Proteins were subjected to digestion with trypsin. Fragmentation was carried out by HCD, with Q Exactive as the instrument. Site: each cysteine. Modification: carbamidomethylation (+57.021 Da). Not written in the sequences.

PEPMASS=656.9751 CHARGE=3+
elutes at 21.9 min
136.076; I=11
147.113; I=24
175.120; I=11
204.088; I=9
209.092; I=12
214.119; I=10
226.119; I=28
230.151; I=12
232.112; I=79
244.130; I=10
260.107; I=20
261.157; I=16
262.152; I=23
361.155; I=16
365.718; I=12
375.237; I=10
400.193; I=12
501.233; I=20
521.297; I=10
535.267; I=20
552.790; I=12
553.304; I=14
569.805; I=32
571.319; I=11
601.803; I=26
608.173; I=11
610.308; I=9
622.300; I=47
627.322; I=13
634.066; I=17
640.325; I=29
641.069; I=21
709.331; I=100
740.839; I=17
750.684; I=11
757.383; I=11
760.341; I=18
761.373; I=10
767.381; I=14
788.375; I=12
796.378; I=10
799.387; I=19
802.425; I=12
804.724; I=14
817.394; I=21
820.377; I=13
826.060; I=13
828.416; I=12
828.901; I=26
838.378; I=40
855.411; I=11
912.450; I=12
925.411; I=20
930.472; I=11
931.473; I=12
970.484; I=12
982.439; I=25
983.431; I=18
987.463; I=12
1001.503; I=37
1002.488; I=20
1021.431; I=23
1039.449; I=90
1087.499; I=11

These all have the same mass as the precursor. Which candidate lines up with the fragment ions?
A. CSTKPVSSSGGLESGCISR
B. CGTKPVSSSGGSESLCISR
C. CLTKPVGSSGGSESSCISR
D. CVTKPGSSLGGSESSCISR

D; CVTKPGSSLGGSESSCISR. Counting the matched b and y ions gives 4 for A, 5 for B, 11 for C and 16 for D.

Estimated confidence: 0.99
Peak annotations: y6 709.331 | y10 1039.449 | a2 232.112 | y5 622.300 | y7 838.378 | y9 982.439 | y2 262.152 | y10-H2O 1021.431 | b8 817.394 | y8 925.411 | b2 260.107 | y4 535.267 | b8-H2O 799.387 | y15²⁺ 740.839 | b3 361.155 | int(TK) 230.151 | b8-H2O²⁺ 400.193 | b9 iso1 931.473 | b9 930.472 | y1 175.120 | y17²⁺ 855.411 | y16-NH3²⁺ 796.378 | y3 375.237